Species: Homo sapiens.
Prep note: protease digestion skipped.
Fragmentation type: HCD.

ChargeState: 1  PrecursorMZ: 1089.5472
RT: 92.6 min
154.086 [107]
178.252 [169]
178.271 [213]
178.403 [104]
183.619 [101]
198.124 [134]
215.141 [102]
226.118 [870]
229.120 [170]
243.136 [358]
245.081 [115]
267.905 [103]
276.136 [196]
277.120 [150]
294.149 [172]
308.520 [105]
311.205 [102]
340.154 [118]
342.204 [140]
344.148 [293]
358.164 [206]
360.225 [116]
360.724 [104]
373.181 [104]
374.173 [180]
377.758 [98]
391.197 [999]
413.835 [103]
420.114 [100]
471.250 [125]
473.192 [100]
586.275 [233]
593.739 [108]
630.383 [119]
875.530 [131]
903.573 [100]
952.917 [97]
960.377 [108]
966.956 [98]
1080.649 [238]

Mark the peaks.
215.14 a2, 243.14 b2, 276.14 y2-H2O, 294.15 y2, 340.15 EVE-H2O internal, 342.20 b3, 344.15 VED internal, 358.16 EVE internal, 391.20 y3, 471.25 b4, 473.19 EVED internal, 586.28 b5

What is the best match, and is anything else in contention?
IEVEDLPQF
Est. probability: 99%